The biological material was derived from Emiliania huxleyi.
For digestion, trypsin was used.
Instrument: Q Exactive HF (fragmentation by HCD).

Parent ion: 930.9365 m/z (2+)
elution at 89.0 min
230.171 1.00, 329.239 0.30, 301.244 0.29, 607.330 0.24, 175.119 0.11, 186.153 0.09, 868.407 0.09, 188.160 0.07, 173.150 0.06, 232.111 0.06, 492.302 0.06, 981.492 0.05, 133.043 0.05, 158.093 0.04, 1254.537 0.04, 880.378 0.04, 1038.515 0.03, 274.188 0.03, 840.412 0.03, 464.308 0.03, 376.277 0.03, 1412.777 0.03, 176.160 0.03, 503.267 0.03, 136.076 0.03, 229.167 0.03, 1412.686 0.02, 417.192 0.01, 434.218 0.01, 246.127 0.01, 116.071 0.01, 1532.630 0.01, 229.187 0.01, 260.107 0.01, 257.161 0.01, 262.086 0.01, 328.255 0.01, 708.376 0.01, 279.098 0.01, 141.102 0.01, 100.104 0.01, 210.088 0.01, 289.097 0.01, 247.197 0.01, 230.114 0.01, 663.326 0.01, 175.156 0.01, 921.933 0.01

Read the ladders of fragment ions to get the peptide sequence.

For the precursor at m/z 930.9365 in charge state 2+, the neutral mass is 1859.858 Da.

y series, read from the C-terminus, beginning at water plus a proton (19.018):
y1 175.119: +156.101 = R
y2 274.188: +99.069 = V
y3 434.218: +160.030 = C(+57.02)
y5 663.326: +229.108 = a gap, perhaps Q + T
y7 880.378: +217.052 = a gap, perhaps C(+57.02) + G
y? 1254.537: +374.159 = a gap of unknown composition
y? 1532.630: +278.093 = a gap, perhaps D + Y, or F + M, or M + M(+15.99)
How far from the last y ion to MH+? 328.24 = V with the terminal +229.16

From the N-terminus, the b series, with one proton (1.007) as its origin:
b1 329.239: +328.232 = V with the terminal +229.16
b2 492.302: +163.063 = Y
b3 607.330: +115.028 = D
b4 708.376: +101.046 = T
b5 868.407: +160.031 = C(+57.02)
b6 981.492: +113.085 = L/I
b7 1038.515: +57.023 = G

Joining the ladders at b 1038.515 and y 663.326: 160.03 = C(+57.02)

Putting the steps together: (+229.16)-VYDTC(+57.02)LGC(+57.02)[229.108]C(+57.02)VR. This is not a full sequence. L stands for leucine or isoleucine, which have the same mass.

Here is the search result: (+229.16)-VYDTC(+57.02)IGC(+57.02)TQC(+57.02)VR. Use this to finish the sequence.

229.108 = TQ (calculated 229.106)
Peptide mass: 1859.853 Da (calculated).

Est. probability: 99%
Ions assigned:
intact tag: 230.171
b(1): 329.239
a(1): 301.244
b(3): 607.330
y(1): 175.119
b(5): 868.407
int(C(+57.02)V-28): 232.111
b(2): 492.302
b(6): 981.492
imm. C(cam): 133.043
y(1)-17: 158.093
y(10): 1254.537
y(7): 880.378
b(7): 1038.515
y(2): 274.188
a(5): 840.412
a(2): 464.308
imm. Y: 136.076
y(3)-17: 417.192
y(3): 434.218
y(12): 1532.630
int(C(+57.02)V): 260.107
y(2)-17: 257.161
int(TC(+57.02)): 262.086
b(4): 708.376
int(YD): 279.098
int(QC(+57.02)): 289.097
int(TQ): 230.114
y(5): 663.326
precursor-18^2: 921.933